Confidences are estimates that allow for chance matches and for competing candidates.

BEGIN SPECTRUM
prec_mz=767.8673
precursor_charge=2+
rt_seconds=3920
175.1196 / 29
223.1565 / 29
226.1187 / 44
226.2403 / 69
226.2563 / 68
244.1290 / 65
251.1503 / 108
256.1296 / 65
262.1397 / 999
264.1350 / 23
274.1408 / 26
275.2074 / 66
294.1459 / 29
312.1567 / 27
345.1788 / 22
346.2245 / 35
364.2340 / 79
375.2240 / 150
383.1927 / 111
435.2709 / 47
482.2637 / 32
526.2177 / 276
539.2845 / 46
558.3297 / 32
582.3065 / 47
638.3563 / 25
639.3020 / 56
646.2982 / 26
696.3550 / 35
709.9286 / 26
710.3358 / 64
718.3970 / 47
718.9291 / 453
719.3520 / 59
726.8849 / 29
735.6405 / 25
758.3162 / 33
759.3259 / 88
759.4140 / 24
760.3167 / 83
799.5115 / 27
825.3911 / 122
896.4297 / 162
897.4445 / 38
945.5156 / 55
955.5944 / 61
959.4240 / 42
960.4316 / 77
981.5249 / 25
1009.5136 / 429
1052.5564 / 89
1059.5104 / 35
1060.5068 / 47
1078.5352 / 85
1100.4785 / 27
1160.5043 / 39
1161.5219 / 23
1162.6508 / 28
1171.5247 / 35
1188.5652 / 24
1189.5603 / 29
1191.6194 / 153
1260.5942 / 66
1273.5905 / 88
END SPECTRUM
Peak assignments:
262.1397,y2
1009.5136,b9
526.2177,y4
896.4297,b8
375.2240,y3
825.3911,b7
251.1503,b2
1273.5905,b11
364.2340,b3
244.1290,y2-18
710.3358,y6
639.3020,y5
945.5156,b9-64
435.2709,b4
582.3065,b5
1160.5043,b10
696.3550,b6
346.2245,b3-18
223.1565,a2
981.5249,a9
Sequence: HLLAM(+15.99)NEAIC(+47.98)IDK
How sure: probable
Other candidates: none
Modifications: oxidation on M5 and trioxidation on C10; Chemical formula: C63H107N17O23S2; Error: +2.2 ppm; Bond coverage: 10 of 12; Residues the ladder does not order: H1-L2, D12-K13

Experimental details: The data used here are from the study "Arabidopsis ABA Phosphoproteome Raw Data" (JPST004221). Species of origin: Arabidopsis thaliana. The study tracks how the Arabidopsis phosphoproteome responds to abscisic acid over time in shoots and roots. Two-week-old wild-type Col-0 seedlings were treated with 50 µM ABA for 0, 15, 30 and 90 min, with three independent biological replicates per condition. Sample details: strain: Col-0; genotype: wild type; material: root; treatment: abscisic acid (ABA); dose: 50 µM; time: 0 min; extract: phosphopeptide enrichment (HAMMOC). Digestion: trypsin. The peptide ions were fragmented by HCD; the mass spectrometer was Q Exactive.